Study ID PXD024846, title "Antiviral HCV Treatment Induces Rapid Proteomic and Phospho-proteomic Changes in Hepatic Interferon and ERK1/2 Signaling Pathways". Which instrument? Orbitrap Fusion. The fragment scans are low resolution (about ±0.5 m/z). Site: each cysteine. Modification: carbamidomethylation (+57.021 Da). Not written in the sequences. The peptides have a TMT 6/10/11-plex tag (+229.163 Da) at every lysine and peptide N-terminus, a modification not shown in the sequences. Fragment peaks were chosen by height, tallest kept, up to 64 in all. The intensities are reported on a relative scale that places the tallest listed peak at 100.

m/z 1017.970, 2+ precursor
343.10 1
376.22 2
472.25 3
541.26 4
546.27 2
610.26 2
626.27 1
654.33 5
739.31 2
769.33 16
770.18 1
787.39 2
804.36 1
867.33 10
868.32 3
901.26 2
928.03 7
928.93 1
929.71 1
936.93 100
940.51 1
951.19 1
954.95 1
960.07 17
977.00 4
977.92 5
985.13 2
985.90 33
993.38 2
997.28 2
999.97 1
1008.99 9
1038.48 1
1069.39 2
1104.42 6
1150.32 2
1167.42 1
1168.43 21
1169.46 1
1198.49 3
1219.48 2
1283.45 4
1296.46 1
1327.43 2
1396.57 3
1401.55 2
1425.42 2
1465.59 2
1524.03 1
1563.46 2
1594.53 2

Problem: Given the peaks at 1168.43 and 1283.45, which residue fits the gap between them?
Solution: The interval measures 115.02 and matches aspartate (D), residue mass 115.03.

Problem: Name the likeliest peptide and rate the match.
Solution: {"LES[Phospho]IDGNEEESM[Oxidation]K": "very high"}

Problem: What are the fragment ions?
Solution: y1 (376.22), b2 (472.25), b3-H3PO4 (541.26), y3 (610.26), b4-H3PO4 (654.33), y4 (739.31), b5-H3PO4 (769.33), b5-H3PO4 13C (770.18), b5 (867.33), y5 (868.32), b7-H3PO4 (940.51), precursor-H2O++ (1008.99), b8-H3PO4 (1069.39), b8 (1167.42), y8 (1168.43), y8 13C (1169.46), b9-H3PO4 (1198.49), y9 (1283.45), b9 (1296.46), y10 (1396.57), y11-H3PO4 (1465.59), y12-H3PO4 (1594.53)

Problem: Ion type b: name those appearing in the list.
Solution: b2, b5, b8 and b9.

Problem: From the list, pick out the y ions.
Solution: y1, y3, y4, y5, y8, y9 and y10.